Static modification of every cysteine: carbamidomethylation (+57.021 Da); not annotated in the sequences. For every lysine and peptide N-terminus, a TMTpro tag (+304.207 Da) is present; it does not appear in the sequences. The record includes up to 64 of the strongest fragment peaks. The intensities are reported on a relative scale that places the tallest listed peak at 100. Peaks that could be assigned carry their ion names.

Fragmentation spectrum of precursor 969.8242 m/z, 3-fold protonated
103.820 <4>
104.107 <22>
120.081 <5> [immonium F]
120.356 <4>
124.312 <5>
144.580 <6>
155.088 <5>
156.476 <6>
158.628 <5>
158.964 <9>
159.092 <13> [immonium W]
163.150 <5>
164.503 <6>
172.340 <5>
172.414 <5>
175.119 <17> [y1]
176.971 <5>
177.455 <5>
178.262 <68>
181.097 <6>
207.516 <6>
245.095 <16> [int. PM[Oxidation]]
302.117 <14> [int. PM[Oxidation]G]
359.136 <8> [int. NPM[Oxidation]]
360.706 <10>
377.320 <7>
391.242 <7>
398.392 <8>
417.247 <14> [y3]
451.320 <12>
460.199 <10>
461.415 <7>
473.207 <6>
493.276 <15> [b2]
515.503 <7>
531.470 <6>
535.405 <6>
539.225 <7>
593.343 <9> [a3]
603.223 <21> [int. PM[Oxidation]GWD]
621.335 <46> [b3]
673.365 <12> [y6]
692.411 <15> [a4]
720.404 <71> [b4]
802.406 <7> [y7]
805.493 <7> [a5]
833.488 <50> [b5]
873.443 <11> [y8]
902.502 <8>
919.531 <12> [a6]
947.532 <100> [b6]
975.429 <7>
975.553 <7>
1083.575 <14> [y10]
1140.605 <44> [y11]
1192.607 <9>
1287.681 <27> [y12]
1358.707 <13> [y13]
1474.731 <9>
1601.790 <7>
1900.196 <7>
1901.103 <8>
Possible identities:
#1 GMQVINPM[Oxidation]GWDAFGLPAENAAIER (99%)
Modified residues: oxidation on M8 | Elemental formula: C122[13C]7H200N32[15N]2O38S2 | Precursor error: +4.4 ppm | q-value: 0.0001 | Protein match: Probable leucine--tRNA ligase, mitochondrial (Lars2, Q8VDC0) | Position in protein: 118-141 | Protein's organism: Mus musculus

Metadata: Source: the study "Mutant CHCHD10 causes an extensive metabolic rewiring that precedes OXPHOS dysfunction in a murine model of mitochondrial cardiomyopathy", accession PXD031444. Origin (species): Mus musculus. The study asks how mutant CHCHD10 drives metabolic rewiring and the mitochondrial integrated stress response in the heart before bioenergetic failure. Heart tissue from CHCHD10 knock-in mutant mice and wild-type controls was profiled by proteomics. Sample details: material: heart. Enzymatic digestion was performed using trypsin. Measured on Orbitrap Fusion Lumos (HCD).